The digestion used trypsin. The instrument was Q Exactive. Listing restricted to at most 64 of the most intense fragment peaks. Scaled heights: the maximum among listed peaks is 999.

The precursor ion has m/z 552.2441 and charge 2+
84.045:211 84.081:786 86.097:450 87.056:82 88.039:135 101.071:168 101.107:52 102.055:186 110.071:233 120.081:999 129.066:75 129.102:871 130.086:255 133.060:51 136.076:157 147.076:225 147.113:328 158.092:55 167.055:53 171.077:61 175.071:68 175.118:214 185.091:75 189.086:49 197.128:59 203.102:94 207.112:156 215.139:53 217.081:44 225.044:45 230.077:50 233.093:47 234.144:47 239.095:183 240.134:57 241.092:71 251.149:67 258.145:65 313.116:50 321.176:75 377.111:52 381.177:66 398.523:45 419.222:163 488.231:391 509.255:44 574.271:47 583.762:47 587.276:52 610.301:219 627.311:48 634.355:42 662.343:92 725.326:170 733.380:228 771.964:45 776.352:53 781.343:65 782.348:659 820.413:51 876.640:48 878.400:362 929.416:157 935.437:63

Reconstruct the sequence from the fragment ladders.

Precursor (2+) at m/z 552.2441: neutral mass 1102.474 Da.

Starting from water plus a proton (19.018), the y series reads from the C-terminus:
y1 147.113: +128.095 = K
y2 234.144: +87.031 = S
y3 321.176: +87.032 = S
y5 509.255: +188.079 = a gap consistent with G + M, or S + T
y6 610.301: +101.046 = T
y7 725.326: +115.025 = D
y8 782.348: +57.022 = G
y9 929.416: +147.068 = F
Whole peptide (MH+) minus the last y ion: 174.06 = perhaps S + S

These singly charged ions give only part of the sequence: [174.06 Da]FGDT[188.079 Da]SSK.

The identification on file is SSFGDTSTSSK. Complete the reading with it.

- SS: calculated 174.064, observed 174.06
- ST: calculated 188.080, observed 188.079
Peptide mass: 1102.478 Da (calculated).

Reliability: 0.99
What each peak is: y1 at 147.113, y2 at 234.144, y3 at 321.176, y5 at 509.255, y6 at 610.301, y7 at 725.326, y8 at 782.348, y9 at 929.416, b2 at 175.071, y1-H2O at 129.102, y1-NH3 at 130.086, a2 at 147.076, K-NH3 immonium at 84.081, D immonium at 88.039, K immonium at 101.107, F immonium at 120.081